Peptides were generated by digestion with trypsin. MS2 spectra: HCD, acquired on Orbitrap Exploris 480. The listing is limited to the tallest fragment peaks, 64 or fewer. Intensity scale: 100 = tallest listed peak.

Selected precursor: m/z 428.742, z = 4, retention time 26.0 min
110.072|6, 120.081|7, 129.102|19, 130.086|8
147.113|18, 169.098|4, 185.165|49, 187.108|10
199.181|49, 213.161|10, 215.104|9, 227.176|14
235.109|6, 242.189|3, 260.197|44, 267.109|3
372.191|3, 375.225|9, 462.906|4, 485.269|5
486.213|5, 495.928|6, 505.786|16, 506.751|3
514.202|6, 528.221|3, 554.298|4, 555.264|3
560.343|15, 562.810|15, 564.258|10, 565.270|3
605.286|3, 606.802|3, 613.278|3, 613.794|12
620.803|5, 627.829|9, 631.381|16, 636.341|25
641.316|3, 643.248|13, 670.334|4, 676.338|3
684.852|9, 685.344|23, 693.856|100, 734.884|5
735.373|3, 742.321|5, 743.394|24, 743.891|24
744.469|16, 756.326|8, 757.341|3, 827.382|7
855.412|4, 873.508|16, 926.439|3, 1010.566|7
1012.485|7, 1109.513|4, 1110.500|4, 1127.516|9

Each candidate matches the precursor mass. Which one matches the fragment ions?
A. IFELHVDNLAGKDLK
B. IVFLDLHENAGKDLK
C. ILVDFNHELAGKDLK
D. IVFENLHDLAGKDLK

(C)

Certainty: very strong
Matched peaks:
147.113	y1
260.197	y2
375.225	y3
560.343	y5
631.381	y6
744.469	y7
873.508	y8
1010.566	y9
505.786	y9++
562.810	y10++
636.341	y11++
693.856	y12++
462.906	y12+++
743.394	y13++
495.928	y13+++
227.176	b2
129.102	y1-H2O
130.086	y1-NH3
242.189	y2-H2O
554.298	y10-NH3++
627.829	y11-NH3++
684.852	y12-H2O++
734.884	y13-NH3++
199.181	a2
185.165	internal-LV-CO
187.108	internal-VD-CO
213.161	internal-LV
215.104	internal-VD
267.109	internal-HE
372.191	internal-AGKD
514.202	internal-DFNH
528.221	internal-FNHE
110.072	H immonium
120.081	F immonium
743.891	y13++ isotope